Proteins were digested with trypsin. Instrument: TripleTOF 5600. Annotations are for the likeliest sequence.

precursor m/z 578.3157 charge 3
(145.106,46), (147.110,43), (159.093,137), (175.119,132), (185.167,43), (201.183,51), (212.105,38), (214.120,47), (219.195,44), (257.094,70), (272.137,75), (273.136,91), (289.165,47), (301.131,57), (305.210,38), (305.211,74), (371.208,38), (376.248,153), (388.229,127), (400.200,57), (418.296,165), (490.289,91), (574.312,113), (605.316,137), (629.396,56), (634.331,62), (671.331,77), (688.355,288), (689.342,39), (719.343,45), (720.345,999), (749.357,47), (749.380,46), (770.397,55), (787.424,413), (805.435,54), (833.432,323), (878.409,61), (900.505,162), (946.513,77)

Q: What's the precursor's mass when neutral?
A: 1731.925 Da, found by subtracting 1.00728 from the m/z and multiplying the difference by 3.

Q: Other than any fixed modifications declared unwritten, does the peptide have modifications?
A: Yes. Modification list: an iTRAQ 8-plex tag on the N-terminus.

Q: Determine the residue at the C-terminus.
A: Arginine [R].

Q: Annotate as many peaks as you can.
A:
m/z 720.345: b4
m/z 787.424: y6
m/z 833.432: b5
m/z 688.355: y5
m/z 900.505: y7
m/z 376.248: b1
m/z 605.316: b3
m/z 159.093: Imm-W
m/z 175.119: y1
m/z 388.229: y3
m/z 574.312: y4
m/z 273.136: int. NW-28
m/z 490.289: b2
m/z 671.331: y5-17
m/z 946.513: b6
m/z 272.137: y2-17
m/z 305.211: tag ion
m/z 301.131: int. NW
m/z 400.200: int. VNW
m/z 770.397: y6-17
m/z 805.435: a5
m/z 214.120: int. VN
m/z 289.165: y2
m/z 371.208: y3-17

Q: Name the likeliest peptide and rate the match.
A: (itraq8)-ANDDIIVNWVNR (99%)

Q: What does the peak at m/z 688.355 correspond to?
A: For m/z 688.355, the assignment is y5: the last 5 residues (NWVNR), charge 1+.